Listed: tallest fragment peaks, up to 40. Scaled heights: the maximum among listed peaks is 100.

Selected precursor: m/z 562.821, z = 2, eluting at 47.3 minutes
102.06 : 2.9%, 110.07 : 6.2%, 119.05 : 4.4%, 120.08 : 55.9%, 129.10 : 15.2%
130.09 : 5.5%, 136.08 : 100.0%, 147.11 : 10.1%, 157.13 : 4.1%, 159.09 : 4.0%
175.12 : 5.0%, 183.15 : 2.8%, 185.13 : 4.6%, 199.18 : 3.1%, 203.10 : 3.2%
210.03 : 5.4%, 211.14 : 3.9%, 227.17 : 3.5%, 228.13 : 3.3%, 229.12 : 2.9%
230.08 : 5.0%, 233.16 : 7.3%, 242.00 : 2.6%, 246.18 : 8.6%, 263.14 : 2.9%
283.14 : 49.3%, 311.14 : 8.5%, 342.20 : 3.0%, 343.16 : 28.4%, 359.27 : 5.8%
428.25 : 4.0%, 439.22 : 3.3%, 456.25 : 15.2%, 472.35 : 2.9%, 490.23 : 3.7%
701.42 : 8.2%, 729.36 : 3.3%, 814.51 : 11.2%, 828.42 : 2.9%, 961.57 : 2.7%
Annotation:
  147.11 y1
  246.18 y2
  359.27 y3
  472.35 y4
  701.42 y6
  814.51 y7
  961.57 y8
  311.14 b2
  129.10 y1-H2O
  130.09 y1-NH3
  283.14 a2
  199.18 LI-CO internal
  227.17 LI internal
  228.13 IN internal
  229.12 DL internal
  230.08 ND internal
  342.20 DLI internal
  343.16 IND internal
  456.25 INDL internal
  490.23 FIND internal
  120.08 F immonium
  136.08 Y immonium
Best hit: YFINDLIVK, 0.99
Modified residues: none
Calculated mass: 1123.6277 Da
Bond coverage: 7 of 8
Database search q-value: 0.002
Protein match: Ig-like domain-containing protein (A0A1I8I158)
Position in protein: 79-87
Precursor neutral mass: 1123.627 Da

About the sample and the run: Species sampled: Macrostomum lignano. Recorded for this sample: strain: DV1. Proteins were cut into peptides with trypsin. Run on Q Exactive, fragmented with HCD.